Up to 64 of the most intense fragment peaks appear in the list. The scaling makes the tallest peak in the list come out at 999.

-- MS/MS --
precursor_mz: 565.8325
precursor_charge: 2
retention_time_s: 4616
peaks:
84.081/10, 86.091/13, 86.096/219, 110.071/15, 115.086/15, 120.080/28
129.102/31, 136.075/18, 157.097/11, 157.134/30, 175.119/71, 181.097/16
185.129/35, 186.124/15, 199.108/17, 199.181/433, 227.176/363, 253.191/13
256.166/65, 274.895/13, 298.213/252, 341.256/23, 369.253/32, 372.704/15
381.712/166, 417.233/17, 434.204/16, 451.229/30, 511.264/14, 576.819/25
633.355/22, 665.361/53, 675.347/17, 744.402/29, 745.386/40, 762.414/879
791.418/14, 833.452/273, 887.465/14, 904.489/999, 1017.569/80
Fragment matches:
  86.096 imm. L/I
  120.080 imm. F
  157.134 int. LA-28
  175.119 y1
  181.097 int. PT-18
  185.129 int. LA
  199.108 int. PT
  199.181 a2
  227.176 b2
  256.166 int. LAA
  298.213 b3
  341.256 a4
  369.253 b4
  372.704 y6-18(2+)
  381.712 y6(2+)
  417.233 y7(2+)
  434.204 y3-17
  451.229 y3
  665.361 y5
  744.402 y6-18
  745.386 y6-17
  762.414 y6
  833.452 y7
  887.465 y8-17
  904.489 y8
  1017.569 y9
Best match: LLAAPTLFER 99%
Modifications: none; Calculated monoisotopic mass: 1129.6495 Da; Mass error: +0.8 ppm; Explained intensity: 94%; Bond coverage: 7 of 9; Protein's organism: Toxoplasma gondii; Neutral mass: 1129.650 Da; Residues the ladder does not order: T6-L7, F8-E9

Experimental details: Origin (species): Toxoplasma gondii ME49. Sample details: strain: ME49; extract: in-gel tryptic digest. Digestion enzyme: trypsin. Instrument used: Orbitrap Eclipse.